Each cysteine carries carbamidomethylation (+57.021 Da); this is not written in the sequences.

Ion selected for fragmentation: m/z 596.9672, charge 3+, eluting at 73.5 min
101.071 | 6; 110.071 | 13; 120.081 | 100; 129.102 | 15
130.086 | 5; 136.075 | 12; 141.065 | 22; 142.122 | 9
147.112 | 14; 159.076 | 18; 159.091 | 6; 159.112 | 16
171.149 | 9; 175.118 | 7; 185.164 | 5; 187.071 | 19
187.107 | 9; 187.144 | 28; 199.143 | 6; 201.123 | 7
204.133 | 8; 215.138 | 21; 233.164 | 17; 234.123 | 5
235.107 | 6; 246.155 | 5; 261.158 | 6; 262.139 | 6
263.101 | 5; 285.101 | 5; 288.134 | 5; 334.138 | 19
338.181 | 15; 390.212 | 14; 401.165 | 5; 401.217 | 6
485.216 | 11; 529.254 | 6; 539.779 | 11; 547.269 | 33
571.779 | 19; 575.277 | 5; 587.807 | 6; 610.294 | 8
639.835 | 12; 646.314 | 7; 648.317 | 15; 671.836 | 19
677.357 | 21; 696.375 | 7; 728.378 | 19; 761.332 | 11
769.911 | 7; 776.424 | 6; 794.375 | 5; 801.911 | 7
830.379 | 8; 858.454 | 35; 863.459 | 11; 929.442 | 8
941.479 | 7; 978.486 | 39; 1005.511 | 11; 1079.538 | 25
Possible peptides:
1. ADFISLHM[+15.9949]PLTPSTDK [99%]
Chemical formula: C79H125N19O26S; Precursor error: +1.9 ppm; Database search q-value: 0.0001; Protein's organism: Marchantia polymorpha; Precursor neutral mass: 1787.880 Da
Fragment matches: 120.081 imm(F); 858.454 y8; 547.269 y5; 187.144 LT-CO internal; 215.138 LT internal; 571.779 y10 2+; 187.071 b2; 334.138 b3; 728.378 y13 2+; 671.836 y12 2+; 159.076 a2; 233.164 FI-CO internal; 338.181 SLH internal; 129.102 y1-H2O; 648.317 y6; 147.112 y1; 110.071 imm(H); 639.835 y12-CH4SO 2+; 539.779 y10-CH4SO 2+; 485.216 SLHM[+15.9949] internal; 696.375 y13-CH4SO 2+; 769.911 y14-CH4SO 2+; 201.123 IS internal; 801.911 y14 2+; 262.139 y2; 261.158 FI internal; 235.107 DF-CO internal; 130.086 y1-NH3; 401.165 PSTD internal; 285.101 HM[+15.9949] internal; 263.101 DF internal

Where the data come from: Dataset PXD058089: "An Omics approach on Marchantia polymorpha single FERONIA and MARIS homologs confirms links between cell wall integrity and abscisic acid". organism=Marchantia polymorpha. The sample: run type: fraction series; material: thallus with rhizoids; pooled conditions: Tak-1, Tak-2, Mpfer-1, Mpmri-1; extract: strong cation exchange fractionation; fraction: SCX fraction 7. The protease here was trypsin. Tandem mass spectra were obtained on Q Exactive Plus by means of HCD fragmentation.